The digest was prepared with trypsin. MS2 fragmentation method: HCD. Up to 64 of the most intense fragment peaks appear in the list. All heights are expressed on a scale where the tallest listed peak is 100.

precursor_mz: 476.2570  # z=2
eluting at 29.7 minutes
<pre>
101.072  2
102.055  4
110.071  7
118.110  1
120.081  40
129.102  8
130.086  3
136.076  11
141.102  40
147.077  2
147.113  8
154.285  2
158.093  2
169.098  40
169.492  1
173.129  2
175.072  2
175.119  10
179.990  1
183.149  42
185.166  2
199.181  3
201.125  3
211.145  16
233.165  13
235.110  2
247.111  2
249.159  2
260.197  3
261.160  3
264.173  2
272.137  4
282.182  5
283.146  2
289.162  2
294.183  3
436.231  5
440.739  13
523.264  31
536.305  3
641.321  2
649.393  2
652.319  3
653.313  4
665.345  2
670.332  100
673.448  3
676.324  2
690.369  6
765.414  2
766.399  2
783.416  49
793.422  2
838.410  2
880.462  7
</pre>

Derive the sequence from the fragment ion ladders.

The precursor at m/z 476.2570, charge 2+, has a neutral mass of 950.499 Da.

Beginning at water plus a proton (19.018), read the y ions from the C-terminus:
y1 175.119: +156.101 = R
y2 289.162: +114.043 = N
y3 436.231: +147.069 = F
y4 523.264: +87.033 = S
y5 670.332: +147.068 = F
y6 783.416: +113.084 = L/I
y7 880.462: +97.046 = P
Last y ion to whole peptide (MH+): 71.04 = A

From a start of one proton (1.007), the b ions read from the N-terminal end:
b2 169.098: +168.091 = perhaps A + P (order unknown)
b3 282.182: +113.084 = L/I

The peptide comes out as APIFSFNR, calculated mass 950.497 Da. The mass differences alone cannot distinguish L from I.

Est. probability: 99%
Explained peaks: 670.332 (y5+); 783.416 (y6+); 183.149 (internal-PI-CO); 141.102 (a2+); 120.081 (Imm-F); 169.098 (b2+); 523.264 (y4+); 211.145 (internal-PI); 440.739 (y7++); 233.165 (internal-IF-CO); 175.119 (y1+); 880.462 (y7+); 282.182 (b3+); 436.231 (y3+); 272.137 (y2-NH3+); 652.319 (y5-H2O+); 261.160 (internal-IF); 235.110 (internal-FS); 289.162 (y2+); 158.093 (y1-NH3+); 264.173 (b3-H2O+)